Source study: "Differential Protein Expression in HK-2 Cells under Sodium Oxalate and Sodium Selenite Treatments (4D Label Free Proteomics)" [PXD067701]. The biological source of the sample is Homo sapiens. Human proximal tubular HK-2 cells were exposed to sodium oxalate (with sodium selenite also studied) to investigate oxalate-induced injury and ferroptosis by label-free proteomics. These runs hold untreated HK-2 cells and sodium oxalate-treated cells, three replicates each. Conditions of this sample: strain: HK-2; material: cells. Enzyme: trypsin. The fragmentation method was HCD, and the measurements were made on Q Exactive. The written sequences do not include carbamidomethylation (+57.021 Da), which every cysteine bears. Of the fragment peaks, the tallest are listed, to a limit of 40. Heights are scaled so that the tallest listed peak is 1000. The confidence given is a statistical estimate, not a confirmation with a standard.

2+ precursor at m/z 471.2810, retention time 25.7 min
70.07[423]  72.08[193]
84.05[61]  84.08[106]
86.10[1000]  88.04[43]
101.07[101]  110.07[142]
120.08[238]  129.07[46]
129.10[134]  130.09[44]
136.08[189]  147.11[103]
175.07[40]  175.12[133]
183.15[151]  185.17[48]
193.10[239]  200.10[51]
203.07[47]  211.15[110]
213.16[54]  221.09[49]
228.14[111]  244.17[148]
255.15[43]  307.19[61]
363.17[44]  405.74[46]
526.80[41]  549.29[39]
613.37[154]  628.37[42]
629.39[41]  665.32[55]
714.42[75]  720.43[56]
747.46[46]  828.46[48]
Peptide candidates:
1. INTPEVLR (prob. 95%)
Modified residues: none
Elemental formula: C41H72N12O13
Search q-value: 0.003
Source protein: EH domain-containing protein 4 (EHD4, Q9H223)
Residues: 247-254
Taxon: Homo sapiens
Order not shown by the fragments: P4-L7
Ion assignments: 70.07 -> immonium P, 72.08 -> immonium V, 84.05 -> immonium E-H2O, 86.10 -> immonium L/I, 175.12 -> y1, 185.17 -> internal-VL-CO, 213.16 -> internal-VL, 228.14 -> b2, 307.19 -> y5++, 405.74 -> y7-H2O++, 613.37 -> y5, 714.42 -> y6, 828.46 -> y7